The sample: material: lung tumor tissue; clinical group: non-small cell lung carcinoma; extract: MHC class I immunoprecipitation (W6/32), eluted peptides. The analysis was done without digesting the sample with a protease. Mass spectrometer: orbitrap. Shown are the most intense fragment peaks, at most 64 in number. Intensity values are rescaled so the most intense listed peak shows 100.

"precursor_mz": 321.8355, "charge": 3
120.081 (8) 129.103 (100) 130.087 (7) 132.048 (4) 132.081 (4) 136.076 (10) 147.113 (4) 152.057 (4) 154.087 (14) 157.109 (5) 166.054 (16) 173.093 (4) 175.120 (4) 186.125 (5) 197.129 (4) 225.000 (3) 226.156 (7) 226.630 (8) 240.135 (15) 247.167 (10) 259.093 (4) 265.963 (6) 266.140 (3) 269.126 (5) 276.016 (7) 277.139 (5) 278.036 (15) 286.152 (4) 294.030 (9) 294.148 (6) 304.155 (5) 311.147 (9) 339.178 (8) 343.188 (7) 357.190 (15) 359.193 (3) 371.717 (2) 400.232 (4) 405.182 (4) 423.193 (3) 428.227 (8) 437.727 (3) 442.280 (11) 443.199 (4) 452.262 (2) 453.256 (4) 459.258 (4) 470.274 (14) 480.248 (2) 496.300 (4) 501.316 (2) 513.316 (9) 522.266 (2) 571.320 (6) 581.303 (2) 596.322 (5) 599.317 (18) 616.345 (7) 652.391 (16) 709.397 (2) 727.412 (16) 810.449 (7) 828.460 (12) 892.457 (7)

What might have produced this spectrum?
REALEKAM[Oxidation], probability 95%

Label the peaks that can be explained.
599.317 b5, 166.054 y1, 727.412 b6, 357.190 b3, 470.274 b4, 442.280 a4, 339.178 b3-H2O, 571.320 a5, 269.126 b2-NH3, 286.152 b2, 173.093 y2-CH4SO, 581.303 b5-H2O, 452.262 b4-H2O, 709.397 b6-H2O

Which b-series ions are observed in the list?
b2, b3, b4, b5 and b6.

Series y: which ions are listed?
y1.